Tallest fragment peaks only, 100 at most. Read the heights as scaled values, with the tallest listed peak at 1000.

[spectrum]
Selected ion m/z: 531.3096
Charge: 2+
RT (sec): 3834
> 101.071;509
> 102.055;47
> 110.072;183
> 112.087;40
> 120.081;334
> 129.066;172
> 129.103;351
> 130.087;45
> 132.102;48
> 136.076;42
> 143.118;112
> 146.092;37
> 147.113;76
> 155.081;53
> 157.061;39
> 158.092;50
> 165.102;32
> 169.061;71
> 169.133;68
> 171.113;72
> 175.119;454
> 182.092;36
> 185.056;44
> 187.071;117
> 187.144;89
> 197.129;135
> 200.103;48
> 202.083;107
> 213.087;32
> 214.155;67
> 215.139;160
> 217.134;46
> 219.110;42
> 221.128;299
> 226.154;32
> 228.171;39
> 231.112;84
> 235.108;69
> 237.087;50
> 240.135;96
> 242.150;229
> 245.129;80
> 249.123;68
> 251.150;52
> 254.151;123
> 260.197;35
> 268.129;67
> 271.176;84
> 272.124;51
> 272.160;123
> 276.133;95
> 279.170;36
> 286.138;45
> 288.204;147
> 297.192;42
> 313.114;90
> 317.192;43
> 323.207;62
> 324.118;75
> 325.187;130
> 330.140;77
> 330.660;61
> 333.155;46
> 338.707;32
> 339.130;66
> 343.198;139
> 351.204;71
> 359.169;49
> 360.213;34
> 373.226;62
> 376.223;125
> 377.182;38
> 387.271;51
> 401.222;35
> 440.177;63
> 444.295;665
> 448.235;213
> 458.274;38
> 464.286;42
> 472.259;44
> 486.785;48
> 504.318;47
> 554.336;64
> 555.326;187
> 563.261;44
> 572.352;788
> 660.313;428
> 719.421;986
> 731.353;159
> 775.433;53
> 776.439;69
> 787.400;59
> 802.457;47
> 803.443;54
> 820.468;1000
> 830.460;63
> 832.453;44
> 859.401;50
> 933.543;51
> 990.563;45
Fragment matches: y_1 +R (175.119) | y_2 +L (288.204) | y_3 +V (387.271) | y_4 +G (444.295) | y_5 +Q (572.352) | y_6 +F (719.421) | y_6 2+ (360.213) | y_7 +T (820.468) | b_2 +AG (129.066) | b_3 +L (242.150) | b_4 +T (343.198) | y_1-NH3 (158.092) | y_2-NH3 (271.176) | y_5-NH3 (555.326) | y_7-H2O (802.457) | y_7-NH3 (803.443) | y_8-H2O 2+ (458.274) | y_9-H2O 2+ (486.785) | b_4-H2O (325.187) | b_5-H2O (472.259) | a_2 (101.071) | a_3 (214.155) | internal GL-CO (143.118) | internal GL (171.113) | internal LT-CO (187.144) | internal LT-H2O (197.129) | internal LT (215.139) | internal TF-CO (221.128) | internal TF-H2O (231.112) | internal TF (249.123) | internal GLT-H2O (254.151) | internal GLT (272.160) | internal FQ (276.133) | internal FQG (333.155) | internal TFQ-H2O (359.169) | internal TFQ (377.182) | imm R-NH3 (112.087) | imm F (120.081)
Peptide matches:
- AGLTFQGVLR: 99%
Monoisotopic mass: 1060.6029 Da
Cleavages seen: 8 of 9
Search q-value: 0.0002
Order not shown by the fragments: A1-G2

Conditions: The protease here was trypsin. The instrument in this experiment was Q Exactive HF; ions were fragmented by HCD.